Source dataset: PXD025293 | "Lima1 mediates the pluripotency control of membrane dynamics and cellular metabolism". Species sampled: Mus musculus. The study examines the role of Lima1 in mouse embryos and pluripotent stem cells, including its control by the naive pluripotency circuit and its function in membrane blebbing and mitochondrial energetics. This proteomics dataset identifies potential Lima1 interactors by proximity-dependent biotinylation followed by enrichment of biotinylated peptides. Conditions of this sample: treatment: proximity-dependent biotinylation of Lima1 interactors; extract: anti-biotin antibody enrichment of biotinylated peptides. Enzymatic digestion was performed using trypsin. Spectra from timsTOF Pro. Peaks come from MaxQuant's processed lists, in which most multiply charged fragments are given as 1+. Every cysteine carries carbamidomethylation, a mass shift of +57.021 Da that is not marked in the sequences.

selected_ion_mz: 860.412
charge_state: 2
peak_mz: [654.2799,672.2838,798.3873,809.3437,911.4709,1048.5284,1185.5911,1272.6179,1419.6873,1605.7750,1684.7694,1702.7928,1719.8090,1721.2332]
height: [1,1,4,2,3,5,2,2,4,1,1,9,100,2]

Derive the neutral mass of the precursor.
A neutral mass of 1718.809 Da follows from (m/z − 1.00728) × 2.

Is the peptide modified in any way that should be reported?
Nope.

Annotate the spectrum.
- y6, 798.3873
- y7, 911.4709
- y8, 1048.5284
- y9, 1185.5911
- y10, 1272.6179
- y11, 1419.6873
- y12, 1605.7750
- b5, 672.2838
- b6, 809.3437
- b5-H2O, 654.2799
- precursor, 1719.8090

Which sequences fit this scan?
#1 NWFSHHLSNFQFR | 99%

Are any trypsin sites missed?
Missed sites: 0.

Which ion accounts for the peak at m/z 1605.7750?
Identity of m/z 1605.7750: y12 - the last 12 residues (WFSHHLSNFQFR), charge 1+.